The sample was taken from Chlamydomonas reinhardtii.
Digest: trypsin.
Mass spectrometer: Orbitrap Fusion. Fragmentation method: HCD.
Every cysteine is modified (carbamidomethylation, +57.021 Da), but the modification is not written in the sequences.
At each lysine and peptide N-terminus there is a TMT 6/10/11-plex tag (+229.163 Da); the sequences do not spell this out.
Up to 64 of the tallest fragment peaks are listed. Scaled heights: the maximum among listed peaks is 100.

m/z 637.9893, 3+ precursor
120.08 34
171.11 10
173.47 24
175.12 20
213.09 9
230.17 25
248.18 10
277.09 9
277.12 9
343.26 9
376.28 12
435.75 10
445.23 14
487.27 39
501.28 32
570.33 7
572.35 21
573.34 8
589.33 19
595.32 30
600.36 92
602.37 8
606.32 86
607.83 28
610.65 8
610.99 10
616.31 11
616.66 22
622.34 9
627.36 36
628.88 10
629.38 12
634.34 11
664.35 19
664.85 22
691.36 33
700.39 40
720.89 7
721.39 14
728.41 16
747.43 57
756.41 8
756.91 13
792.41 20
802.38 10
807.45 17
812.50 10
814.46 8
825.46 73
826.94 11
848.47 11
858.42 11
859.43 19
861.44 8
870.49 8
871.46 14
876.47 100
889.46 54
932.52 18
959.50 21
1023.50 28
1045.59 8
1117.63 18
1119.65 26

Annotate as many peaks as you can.
120.08 = F immonium; 175.12 = y1; 230.17 = tag ion; 445.23 = y9++; 487.27 = b2; 570.33 = y6-CH4SO; 600.36 = b3; 616.66 = precursor-CH4SO+++; 627.36 = y7-CH4SO; 634.34 = y6; 691.36 = y7; 728.41 = y8-CH4SO; 747.43 = b4; 792.41 = y8; 825.46 = y9-CH4SO; 848.47 = a5; 859.43 = b5-NH3; 876.47 = b5; 889.46 = y9; 959.50 = b6-CH4SO; 1023.50 = b6

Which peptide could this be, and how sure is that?
EQIFEM[Oxidation]PTGGAAIM[Oxidation]R
Conf.: 0.99
Other possibilities: n/a

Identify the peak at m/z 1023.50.
The ion at m/z 1023.50 is b6, corresponding to the first 6 residues (EQIFEM), charge 1+.

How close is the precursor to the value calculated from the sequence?
The mass error is +1.4 ppm, as the calculated m/z is 637.9884.

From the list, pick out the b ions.
b2, b3, b4, b5 and b6.

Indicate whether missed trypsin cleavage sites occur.
The peptide contains none.